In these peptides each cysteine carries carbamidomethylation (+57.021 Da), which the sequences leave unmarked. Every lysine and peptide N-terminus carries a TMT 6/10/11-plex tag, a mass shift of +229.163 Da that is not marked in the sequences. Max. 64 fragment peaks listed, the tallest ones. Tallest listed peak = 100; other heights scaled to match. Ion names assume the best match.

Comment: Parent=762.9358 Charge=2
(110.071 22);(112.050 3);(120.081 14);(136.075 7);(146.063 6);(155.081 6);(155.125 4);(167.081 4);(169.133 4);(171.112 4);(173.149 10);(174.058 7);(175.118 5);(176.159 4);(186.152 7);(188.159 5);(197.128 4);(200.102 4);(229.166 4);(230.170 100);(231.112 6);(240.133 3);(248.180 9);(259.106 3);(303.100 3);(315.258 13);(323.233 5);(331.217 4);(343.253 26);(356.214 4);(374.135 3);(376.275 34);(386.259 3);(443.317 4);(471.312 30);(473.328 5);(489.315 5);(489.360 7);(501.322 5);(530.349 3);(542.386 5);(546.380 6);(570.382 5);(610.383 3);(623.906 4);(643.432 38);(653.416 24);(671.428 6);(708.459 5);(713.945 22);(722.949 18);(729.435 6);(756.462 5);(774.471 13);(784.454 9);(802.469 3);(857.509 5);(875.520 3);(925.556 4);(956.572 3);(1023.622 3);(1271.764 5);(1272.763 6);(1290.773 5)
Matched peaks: 376.275 (y1+) | 489.360 (y2+) | 546.380 (y3+) | 643.432 (y4+) | 774.471 (y5+) | 343.253 (b1+) | 471.312 (b2+) | 570.382 (b3+) | 857.509 (y6-H3PO4+) | 956.572 (y7-H3PO4+) | 653.416 (b4-H3PO4+) | 784.454 (b5-H3PO4+) | 315.258 (a1+) | 443.317 (a2+) | 542.386 (a3+) | 713.945 (prec-H3PO4++) | 155.081 (int. PG) | 171.112 (int. GI) | 230.170 (cleaved tag)
Ranked matches:
1. LQVT[Phospho]MPGIK, probability 0.99
Mods: phosphorylation on T4 | Monoisotopic mass: 1523.8552 Da | Explained intensity: 58% | Cleavages seen: 8 of 8 | Species: Homo sapiens | Observed mass: 1523.857 Da | Order taken from the database: none

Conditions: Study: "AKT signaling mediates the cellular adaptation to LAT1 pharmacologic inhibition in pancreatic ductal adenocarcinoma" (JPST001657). The sample was prepared from Homo sapiens. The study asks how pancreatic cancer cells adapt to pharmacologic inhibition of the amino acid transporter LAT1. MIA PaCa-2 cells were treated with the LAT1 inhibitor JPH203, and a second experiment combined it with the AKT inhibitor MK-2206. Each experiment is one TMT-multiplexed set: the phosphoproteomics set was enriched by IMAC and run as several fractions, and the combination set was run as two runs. Enzyme used for proteolysis: trypsin. What were the spectra measured on? Q Exactive.